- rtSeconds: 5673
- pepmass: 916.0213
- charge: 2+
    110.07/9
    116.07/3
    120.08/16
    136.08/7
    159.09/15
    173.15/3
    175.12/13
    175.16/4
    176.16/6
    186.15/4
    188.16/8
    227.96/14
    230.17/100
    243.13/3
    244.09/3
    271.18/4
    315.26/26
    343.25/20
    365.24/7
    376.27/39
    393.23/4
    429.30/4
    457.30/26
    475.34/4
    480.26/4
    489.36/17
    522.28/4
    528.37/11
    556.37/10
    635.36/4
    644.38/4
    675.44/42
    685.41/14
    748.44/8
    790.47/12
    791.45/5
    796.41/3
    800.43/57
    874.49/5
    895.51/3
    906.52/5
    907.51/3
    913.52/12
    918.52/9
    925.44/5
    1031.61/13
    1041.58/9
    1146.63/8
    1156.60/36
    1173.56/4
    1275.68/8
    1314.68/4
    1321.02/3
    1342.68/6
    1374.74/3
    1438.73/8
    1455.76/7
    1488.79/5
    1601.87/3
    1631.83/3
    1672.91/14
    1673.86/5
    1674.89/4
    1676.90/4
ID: (+229.16)-INVEDIQDWLK(+229.16) (99%)
Molecular formula: C78[13C]8H137N17[15N]2O24
Monoisotopic mass: 1830.0293 Da
Intensity explained: 73%
Cleavages seen: 10 of 10
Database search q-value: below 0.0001
Protein: Tiggrin (Tig, Q9VMD9)
Protein positions: 753-763
Protein's organism: Drosophila melanogaster
Precursor neutral mass: 1830.028 Da
Assigned peaks:
ion	m/z
whole tag	230.17
b5	800.43
y3	675.44
y1	376.27
b8	1156.60
b2	457.30
a1	315.26
b1	343.25
y2	489.36
immonium W	159.09
b4	685.41
y6	1031.61
b6	913.52
y4	790.47
a3	528.37
b3	556.37
y5	918.52
b7	1041.58
y8	1275.68
b10-NH3	1438.73
y7	1146.63
b10	1455.76
b9	1342.68
y10	1488.79
a2	429.30
y9	1374.74
internal QD	244.09
b6-H2O	895.51
precursor-NH3++	907.51

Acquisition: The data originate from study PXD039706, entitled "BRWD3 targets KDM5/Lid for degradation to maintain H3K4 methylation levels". The sample derives from Drosophila melanogaster. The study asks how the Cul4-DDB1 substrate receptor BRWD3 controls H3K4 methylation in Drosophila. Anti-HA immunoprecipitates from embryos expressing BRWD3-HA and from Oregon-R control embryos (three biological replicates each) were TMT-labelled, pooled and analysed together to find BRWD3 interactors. Protease used: trypsin. Fragmentation: HCD; instrument: Orbitrap Fusion.